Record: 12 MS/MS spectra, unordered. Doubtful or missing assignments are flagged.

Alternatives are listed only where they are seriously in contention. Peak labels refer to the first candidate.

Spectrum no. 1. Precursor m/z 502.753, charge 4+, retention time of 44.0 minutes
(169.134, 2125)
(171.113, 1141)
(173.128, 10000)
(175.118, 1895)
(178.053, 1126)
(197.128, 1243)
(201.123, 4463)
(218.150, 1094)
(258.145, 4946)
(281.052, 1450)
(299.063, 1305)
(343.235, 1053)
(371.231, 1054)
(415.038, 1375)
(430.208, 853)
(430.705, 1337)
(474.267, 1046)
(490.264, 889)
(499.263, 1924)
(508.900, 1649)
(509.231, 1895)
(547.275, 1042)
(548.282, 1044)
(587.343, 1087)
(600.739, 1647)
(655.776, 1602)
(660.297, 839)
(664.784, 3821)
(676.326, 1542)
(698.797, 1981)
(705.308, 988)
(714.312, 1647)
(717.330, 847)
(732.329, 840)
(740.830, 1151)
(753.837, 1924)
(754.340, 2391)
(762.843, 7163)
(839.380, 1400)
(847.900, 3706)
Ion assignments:
mz,ion
169.134,internal PV-CO
171.113,internal LG
173.128,a2
197.128,internal PV
201.123,b2
218.150,y2
258.145,y3-NH3
343.235,a4
371.231,b4
490.264,y5
655.776,y13-H2O^2+
664.784,y13^2+
705.308,y14-H2O^2+
714.312,y14^2+
753.837,y15-H2O^2+
754.340,y15-NH3^2+
762.843,y15^2+
839.380,y17-NH3^2+
847.900,y17^2+
First choice: ISLGLPVGAVINC[Carbamidomethyl]ADNTGAK with a potassium ion in place of a proton (+37.956 Da) (unlocalised) (toss-up)
Measured neutral mass: 2006.983 Da

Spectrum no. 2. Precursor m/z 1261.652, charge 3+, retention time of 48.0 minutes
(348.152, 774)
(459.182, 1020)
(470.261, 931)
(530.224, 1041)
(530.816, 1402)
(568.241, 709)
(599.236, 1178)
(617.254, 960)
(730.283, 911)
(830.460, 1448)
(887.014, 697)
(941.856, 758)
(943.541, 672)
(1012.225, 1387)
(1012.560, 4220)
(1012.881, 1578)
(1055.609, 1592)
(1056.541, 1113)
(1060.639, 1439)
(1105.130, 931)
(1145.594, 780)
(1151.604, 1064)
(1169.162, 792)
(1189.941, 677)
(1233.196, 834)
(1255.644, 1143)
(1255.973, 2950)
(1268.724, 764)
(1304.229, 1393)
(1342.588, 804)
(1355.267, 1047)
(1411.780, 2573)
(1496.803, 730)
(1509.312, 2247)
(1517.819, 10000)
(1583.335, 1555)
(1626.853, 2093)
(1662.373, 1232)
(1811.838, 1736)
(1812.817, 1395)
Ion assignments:
mz,ion
459.182,b4
530.224,b5
530.816,y9^2+
599.236,b6-H2O
617.254,b6
730.283,b7-H2O
830.460,y15^2+
887.014,y16^2+
943.541,y17^2+
1055.609,y19^2+
1060.639,y9
1105.130,y20^2+
1169.162,y21^2+
1233.196,y22^2+
1255.644,precursor-NH3^3+
1255.973,precursor-NH3^3+ M+1
1268.724,y23^2+
1304.229,y24^2+
1411.780,y26^2+
1509.312,y28-NH3^2+
1517.819,y28^2+
1583.335,y29^2+
1626.853,y30^2+
1662.373,y31^2+
First choice: NTDQASMPDNTAAQKVSHLLGINVTDFTRGILTPR picked at isotope +1 (very likely)
Molecular formula: C161H265N49O54S; Explained intensity: 67%; Measured neutral mass: 3781.934 Da (M+1 peak)

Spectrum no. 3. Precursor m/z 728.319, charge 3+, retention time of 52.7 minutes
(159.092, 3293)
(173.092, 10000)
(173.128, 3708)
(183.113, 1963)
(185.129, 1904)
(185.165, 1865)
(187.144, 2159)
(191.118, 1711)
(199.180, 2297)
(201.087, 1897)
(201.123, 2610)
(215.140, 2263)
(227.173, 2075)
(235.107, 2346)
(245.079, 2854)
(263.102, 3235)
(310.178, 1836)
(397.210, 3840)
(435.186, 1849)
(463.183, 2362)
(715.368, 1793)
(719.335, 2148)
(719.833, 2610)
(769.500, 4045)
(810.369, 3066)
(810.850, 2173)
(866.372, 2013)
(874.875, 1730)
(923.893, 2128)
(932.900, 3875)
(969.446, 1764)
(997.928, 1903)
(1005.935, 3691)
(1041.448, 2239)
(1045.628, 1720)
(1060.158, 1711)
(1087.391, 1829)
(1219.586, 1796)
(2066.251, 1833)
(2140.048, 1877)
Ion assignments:
mz,ion
173.092,b2
310.178,y2
397.210,y3
435.186,b4
463.183,internal AFDE
810.369,y14^2+
866.372,y15-NH3^2+
874.875,y15^2+
923.893,y16-NH3^2+
969.446,y8
1005.935,y17^2+
1041.448,y18^2+
First choice: TAFDEAIAELDTLNEDSYK, carrying a potassium ion in place of a proton (+37.956 Da) at an undetermined site (toss-up)
Measured neutral mass: 2181.935 Da

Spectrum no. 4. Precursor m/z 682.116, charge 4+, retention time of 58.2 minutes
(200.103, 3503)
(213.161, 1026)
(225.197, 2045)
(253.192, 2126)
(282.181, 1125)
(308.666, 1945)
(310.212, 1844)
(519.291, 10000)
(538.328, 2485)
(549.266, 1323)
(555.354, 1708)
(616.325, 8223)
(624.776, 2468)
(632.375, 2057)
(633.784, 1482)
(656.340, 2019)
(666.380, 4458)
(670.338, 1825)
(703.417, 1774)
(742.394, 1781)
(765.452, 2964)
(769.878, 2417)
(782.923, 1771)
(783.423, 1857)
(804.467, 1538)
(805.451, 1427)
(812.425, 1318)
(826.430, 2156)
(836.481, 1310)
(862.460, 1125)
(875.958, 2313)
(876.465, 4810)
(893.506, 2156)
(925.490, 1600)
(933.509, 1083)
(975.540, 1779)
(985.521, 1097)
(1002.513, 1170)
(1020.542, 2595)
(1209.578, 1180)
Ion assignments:
mz,ion
200.103,b2
282.181,internal LPA
308.666,y5^2+
616.325,y5
769.878,b14^2+
782.923,y13^2+
783.423,y13^2+ M+1
826.430,b15^2+
875.958,b16^2+
876.465,y7
925.490,b17^2+
975.540,y8
First choice: AQLVVIAHDVDPIELVVFLPALC[Carbamidomethyl]R with a calcium ion in place of two protons (+37.947 Da); the site is not settled (toss-up)
Measured neutral mass: 2724.435 Da

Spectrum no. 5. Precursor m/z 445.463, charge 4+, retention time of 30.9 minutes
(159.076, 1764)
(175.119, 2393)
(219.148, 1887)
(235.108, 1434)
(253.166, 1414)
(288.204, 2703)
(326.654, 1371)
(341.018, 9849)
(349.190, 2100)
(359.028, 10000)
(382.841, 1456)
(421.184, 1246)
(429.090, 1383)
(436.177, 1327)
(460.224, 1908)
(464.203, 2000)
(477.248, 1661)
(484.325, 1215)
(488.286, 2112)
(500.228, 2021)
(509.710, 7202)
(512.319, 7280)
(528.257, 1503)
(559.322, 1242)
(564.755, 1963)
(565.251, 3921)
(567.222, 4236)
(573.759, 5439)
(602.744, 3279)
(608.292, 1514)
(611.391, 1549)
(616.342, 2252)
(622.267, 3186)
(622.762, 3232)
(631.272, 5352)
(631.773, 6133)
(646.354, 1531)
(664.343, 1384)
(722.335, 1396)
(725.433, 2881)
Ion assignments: -
First choice: no confident match
Measured neutral mass: 1777.823 Da

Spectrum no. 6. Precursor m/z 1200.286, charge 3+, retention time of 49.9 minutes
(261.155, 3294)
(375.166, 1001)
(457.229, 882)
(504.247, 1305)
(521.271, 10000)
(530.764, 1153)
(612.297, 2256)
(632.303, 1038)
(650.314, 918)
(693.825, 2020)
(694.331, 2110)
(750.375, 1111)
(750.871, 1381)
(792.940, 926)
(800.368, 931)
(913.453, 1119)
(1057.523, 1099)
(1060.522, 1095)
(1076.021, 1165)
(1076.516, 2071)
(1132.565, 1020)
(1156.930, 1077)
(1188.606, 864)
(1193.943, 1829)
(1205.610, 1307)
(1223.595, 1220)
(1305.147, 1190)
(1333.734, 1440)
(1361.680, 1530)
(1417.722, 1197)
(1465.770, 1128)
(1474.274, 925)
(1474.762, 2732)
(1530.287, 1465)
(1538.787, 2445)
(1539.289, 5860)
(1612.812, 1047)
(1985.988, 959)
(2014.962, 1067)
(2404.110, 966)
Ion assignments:
mz,ion
261.155,y2
375.166,internal PYN
457.229,b7^2+
504.247,y4-NH3
521.271,y4
530.764,b8^2+
612.297,b9^2+
632.303,y5-H2O
650.314,y5
693.825,b10^2+
694.331,b10^2+ M+1
750.375,b11^2+
750.871,b11^2+ M+1
800.368,b6
913.453,b7
1060.522,b8
1076.021,b18^2+
1076.516,b18^2+ M+1
1132.565,b19^2+
1188.606,y10-NH3
1193.943,precursor-NH3^3+
1223.595,b9
1333.734,y11
1417.722,b24^2+
1465.770,b25-NH3^2+
1474.274,b25^2+
1530.287,b26-NH3^2+
1538.787,b26^2+
1539.289,b26^2+ M+1
1612.812,b12
First choice: EERTFHIFYYLLSGAGEHLKTDLLLEPYNK picked at isotope +2 (very likely)
Molecular formula: C168H250N40O48; Explained intensity: 81%; Measured neutral mass: 3597.836 Da (M+2 peak)

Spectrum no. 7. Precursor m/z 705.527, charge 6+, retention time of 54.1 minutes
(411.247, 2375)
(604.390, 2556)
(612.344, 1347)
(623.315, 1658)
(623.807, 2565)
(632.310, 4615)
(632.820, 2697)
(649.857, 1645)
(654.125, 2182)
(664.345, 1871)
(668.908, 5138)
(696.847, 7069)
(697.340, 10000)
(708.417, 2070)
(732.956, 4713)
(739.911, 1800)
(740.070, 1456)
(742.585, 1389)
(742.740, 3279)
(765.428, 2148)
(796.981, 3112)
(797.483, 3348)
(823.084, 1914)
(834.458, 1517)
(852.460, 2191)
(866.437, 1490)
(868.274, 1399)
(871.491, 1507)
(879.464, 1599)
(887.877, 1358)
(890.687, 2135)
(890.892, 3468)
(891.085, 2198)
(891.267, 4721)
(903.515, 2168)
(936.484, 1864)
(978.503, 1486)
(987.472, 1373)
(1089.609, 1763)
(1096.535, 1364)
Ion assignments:
mz,ion
411.247,y3
664.345,b5
708.417,y6
765.428,y7
834.458,b7
852.460,y8
978.503,b9
1096.535,y10
First choice: KYSVWIGGSILASLSTFQQMWISKQEYDESGPSIVHR (toss-up)
Measured neutral mass: 4227.118 Da

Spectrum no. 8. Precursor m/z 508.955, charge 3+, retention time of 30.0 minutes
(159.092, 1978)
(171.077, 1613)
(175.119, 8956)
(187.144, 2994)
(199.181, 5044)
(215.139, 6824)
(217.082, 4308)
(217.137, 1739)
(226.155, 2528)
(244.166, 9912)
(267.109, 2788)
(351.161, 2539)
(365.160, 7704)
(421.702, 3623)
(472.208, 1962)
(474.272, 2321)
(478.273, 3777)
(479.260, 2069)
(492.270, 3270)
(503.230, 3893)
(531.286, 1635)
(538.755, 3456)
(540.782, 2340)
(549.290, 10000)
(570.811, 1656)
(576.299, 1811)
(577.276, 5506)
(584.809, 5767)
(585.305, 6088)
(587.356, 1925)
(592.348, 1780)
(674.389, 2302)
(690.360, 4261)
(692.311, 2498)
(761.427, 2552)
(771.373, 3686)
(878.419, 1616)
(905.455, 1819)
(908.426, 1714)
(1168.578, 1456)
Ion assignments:
mz,ion
226.155,y2-H2O
244.166,y2
492.270,b8^2+
540.782,b9-NH3^2+
549.290,b9^2+
576.299,b10-NH3^2+
577.276,b4
584.809,b10^2+
690.360,b5
First choice: QRYEILT[Dehydrated]PNAIPK (very likely)
Molecular formula: C70H113N19O19; Explained intensity: 32%; Measured neutral mass: 1523.843 Da

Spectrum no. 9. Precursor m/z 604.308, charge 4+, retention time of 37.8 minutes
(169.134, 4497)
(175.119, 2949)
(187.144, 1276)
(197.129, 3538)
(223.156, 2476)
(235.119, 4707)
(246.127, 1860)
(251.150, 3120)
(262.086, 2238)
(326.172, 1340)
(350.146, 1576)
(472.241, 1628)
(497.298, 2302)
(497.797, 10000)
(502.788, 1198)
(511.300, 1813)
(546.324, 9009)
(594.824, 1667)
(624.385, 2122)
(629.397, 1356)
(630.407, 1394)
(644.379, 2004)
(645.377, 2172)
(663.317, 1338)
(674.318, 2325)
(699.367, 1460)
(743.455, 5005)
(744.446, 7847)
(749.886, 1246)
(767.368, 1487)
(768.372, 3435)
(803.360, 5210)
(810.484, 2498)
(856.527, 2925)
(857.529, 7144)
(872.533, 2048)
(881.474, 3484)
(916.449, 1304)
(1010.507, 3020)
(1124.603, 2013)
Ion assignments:
mz,ion
472.241,b4
511.300,y4
624.385,y5
674.318,b6
699.367,y12^2+
749.886,y13^2+
803.360,b7
810.484,y7
916.449,b8
1124.603,y10
First choice: KVEDMAELTC[Carbamidomethyl]LNEASVLHNLK (very likely)
Molecular formula: C102H172N28O35S2; Explained intensity: 18%; Measured neutral mass: 2413.203 Da

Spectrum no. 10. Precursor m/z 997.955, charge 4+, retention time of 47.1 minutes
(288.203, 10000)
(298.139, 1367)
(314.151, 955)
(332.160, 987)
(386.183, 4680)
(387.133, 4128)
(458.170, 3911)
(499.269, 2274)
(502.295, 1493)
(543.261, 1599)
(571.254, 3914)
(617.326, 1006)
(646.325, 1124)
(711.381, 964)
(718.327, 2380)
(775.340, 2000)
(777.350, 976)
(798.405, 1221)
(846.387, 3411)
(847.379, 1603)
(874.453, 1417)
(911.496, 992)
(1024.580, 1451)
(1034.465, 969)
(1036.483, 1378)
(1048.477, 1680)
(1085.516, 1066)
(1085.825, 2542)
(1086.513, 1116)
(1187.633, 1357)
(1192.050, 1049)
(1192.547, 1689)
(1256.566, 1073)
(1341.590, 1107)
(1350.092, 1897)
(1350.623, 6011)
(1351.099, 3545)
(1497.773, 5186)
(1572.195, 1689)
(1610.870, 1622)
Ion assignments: -
First choice: not identified
Measured neutral mass: 3987.791 Da

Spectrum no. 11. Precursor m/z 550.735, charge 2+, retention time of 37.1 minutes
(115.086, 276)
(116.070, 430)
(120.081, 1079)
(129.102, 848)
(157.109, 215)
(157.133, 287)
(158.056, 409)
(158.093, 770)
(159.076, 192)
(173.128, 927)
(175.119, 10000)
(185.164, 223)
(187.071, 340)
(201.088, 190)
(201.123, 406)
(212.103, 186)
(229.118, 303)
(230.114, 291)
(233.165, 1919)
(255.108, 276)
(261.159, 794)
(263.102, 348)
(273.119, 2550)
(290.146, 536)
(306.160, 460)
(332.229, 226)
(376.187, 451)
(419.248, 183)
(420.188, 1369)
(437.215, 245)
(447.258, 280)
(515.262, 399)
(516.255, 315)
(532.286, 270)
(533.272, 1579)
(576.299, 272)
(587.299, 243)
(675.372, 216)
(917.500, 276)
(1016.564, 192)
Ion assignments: -
First choice: no peptide assigned
Measured neutral mass: 1099.455 Da

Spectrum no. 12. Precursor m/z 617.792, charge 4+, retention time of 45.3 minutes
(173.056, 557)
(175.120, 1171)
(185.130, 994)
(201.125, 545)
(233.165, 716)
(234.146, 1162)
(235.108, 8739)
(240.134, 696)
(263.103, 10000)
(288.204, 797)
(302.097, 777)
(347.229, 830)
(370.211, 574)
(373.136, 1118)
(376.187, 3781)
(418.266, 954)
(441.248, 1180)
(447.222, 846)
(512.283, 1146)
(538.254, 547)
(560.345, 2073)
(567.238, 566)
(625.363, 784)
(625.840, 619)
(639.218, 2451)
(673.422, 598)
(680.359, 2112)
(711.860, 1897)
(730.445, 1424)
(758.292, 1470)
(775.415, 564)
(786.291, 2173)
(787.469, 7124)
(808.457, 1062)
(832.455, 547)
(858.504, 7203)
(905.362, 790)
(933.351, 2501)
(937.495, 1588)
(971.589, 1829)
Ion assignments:
mz,ion
625.840,y11^2+
639.218,b6
680.359,y6
711.860,y13^2+
758.292,a7
786.291,b7
808.457,y7
905.362,a8
933.351,b8
937.495,y8
First choice: GVDDLDFFIGDEAIEKPTYATK with an aluminium ion in place of three protons (+23.958 Da) (unlocalised) (toss-up)
Measured neutral mass: 2467.139 Da

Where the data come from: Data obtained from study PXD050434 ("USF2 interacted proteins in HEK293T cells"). Organism(s): Homo sapiens. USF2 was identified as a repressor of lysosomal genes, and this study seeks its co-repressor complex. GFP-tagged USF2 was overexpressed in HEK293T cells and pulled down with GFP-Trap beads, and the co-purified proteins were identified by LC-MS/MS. Experimental condition: strain: HEK293T; material: cells; genotype: overexpression of GFP-USF2; treatment: GFP-Trap pull-down (bait GFP-USF2); extract: GFP-Trap eluate. Digested with trypsin. Recorded with HCD fragmentation (instrument: Orbitrap Exploris 240).